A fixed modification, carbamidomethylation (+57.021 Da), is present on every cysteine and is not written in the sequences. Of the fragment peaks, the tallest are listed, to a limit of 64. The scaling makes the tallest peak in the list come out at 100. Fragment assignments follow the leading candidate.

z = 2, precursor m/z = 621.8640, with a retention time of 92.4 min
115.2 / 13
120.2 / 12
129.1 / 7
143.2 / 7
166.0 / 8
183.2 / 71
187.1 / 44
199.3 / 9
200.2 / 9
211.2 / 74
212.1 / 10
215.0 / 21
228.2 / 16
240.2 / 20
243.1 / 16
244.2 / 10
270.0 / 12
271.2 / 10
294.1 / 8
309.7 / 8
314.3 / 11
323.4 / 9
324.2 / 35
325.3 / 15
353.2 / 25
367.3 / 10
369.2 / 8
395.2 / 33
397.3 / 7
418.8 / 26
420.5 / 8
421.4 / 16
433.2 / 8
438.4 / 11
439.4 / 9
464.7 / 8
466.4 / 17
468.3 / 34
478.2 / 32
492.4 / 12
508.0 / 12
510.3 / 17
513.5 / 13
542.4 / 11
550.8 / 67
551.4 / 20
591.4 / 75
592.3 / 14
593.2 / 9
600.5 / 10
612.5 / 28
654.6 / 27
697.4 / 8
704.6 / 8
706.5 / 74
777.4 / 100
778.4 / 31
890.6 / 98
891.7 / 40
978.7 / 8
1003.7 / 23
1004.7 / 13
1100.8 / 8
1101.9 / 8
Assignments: 166.0 -> y_1, 421.4 -> y_3, 478.2 -> y_4, 591.4 -> y_5, 706.5 -> y_6, 777.4 -> y_7, 890.6 -> y_8, 1003.7 -> y_9, 1100.8 -> y_10, 550.8 -> y_10²⁺, 143.2 -> b_2, 240.2 -> b_3, 353.2 -> b_4, 466.4 -> b_5, 978.7 -> b_10, 115.2 -> a_2, 438.4 -> a_5, 120.2 -> imm F, 592.3 -> y_5 iso1, 778.4 -> y_7 iso1, 891.7 -> y_8 iso1, 1004.7 -> y_9 iso1
Peptide matches:
1. AAPLLADLGRVF	very strong
Molecular formula: C58H95N15O15
Monoisotopic mass: 1241.7132 Da
Error: +0.2 ppm
Matched intensity: 49%
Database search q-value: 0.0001
Stretches of unproven order: none

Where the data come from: Sample: Methylorubrum extorquens PA1. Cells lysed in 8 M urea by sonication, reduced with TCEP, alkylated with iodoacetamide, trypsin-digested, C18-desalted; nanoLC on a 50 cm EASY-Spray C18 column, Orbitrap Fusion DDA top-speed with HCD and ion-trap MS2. Experimental condition: strain: PA1; material: bacterial cells. Protease: trypsin. Instrument used: Orbitrap Fusion. Fragmentation used: HCD. Fragment tolerance: 0.5 m/z.